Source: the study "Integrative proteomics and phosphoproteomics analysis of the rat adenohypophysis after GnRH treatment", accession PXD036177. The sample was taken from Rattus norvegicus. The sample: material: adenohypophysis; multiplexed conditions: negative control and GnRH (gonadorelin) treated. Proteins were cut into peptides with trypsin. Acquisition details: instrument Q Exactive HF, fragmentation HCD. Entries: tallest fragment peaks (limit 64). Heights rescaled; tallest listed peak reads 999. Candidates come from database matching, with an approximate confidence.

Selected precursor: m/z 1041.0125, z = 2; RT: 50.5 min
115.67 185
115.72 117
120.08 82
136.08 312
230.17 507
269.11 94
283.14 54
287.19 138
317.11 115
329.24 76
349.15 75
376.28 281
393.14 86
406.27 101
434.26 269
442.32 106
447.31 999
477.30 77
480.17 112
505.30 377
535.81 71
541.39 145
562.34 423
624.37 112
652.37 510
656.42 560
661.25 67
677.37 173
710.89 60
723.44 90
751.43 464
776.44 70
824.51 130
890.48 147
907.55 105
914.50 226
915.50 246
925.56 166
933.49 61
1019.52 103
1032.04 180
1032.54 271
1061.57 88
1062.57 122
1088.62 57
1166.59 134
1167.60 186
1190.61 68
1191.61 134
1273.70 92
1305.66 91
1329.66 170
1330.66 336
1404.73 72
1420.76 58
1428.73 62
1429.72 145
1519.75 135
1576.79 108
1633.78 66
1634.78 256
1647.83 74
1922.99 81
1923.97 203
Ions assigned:
269.11: y2
661.25: y6
329.24: b1
442.32: b2
541.39: b3
656.42: b4
824.51: b6
925.56: b7
1088.62: b8
1273.70: b10
1420.76: b11
480.17: y5-H2O
907.55: b7-H2O
120.08: imm. F
136.08: imm. Y
230.17: intact tag
Possible peptides:
1. (+229.16)-VLVDPATYGQFYGGDSY | 99%
Molecular formula: C94[13C]4H138N19[15N]O30
Calculated mass: 2079.9992 Da
Error: +5.4 ppm
Protein match: Gelsolin (Gsn, Q68FP1)
Protein positions: 456-472
Precursor neutral mass: 2080.010 Da
Specificity: one end was not made by the enzyme
Residues whose order the peaks leave open: P5-A6, G9-Q10, Y12-D15, S16-Y17